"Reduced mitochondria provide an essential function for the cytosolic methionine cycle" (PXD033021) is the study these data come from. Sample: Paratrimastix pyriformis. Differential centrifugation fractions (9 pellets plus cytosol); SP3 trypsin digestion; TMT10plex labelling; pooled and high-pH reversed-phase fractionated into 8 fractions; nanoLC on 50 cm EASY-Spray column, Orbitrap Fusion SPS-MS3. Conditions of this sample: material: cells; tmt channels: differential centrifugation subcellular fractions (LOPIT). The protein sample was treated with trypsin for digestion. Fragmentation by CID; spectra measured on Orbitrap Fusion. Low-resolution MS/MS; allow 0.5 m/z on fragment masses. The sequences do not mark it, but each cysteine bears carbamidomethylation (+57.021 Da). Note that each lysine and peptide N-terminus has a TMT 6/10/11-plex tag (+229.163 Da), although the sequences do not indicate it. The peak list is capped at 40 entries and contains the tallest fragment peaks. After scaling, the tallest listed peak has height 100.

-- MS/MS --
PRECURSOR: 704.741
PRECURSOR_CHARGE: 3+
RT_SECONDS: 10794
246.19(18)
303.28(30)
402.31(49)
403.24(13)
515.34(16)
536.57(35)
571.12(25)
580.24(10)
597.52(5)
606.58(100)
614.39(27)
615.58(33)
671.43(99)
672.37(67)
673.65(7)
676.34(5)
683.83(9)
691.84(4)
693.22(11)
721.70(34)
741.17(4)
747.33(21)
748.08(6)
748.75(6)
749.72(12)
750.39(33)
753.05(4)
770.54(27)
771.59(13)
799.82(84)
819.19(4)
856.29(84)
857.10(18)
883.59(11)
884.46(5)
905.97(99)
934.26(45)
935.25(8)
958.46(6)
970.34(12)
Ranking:
1. MN[Deamidated]TVAPNLSALVGVLVGAR: highly likely
Mods: deamidation on N2 | Calculated mass: 2111.1976 Da | Bonds covered: 13 of 18 | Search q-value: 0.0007 | Protein: Nucleolar protein 56 (PAPYR_10545, A0ABQ8UBD6) | Residues: 1104-1122 | Taxon: Paratrimastix pyriformis | Stretches of unproven order: M1-N2, T3-V4, P6-N7, L8-S9, A18-R19
Ions assigned:
ion	m/z
y2	246.19
y3	303.28
y4	402.31
y4 isotope	403.24
y5	515.34
b9 2+	580.24
y6-NH3	597.52
b10-H2O 2+	606.58
y6	614.39
b10 2+	615.58
y7	671.43
b4	676.34
y14 2+	683.83
b12 2+	721.70
b13-H2O 2+	741.17
b5	747.33
b13 2+	750.39
y8	770.54
y8 isotope	771.59
b14 2+	799.82
y17 2+	819.19
b15 2+	856.29
y9	883.59
y9 isotope	884.46
b16 2+	905.97
b17 2+	934.26
b7	958.46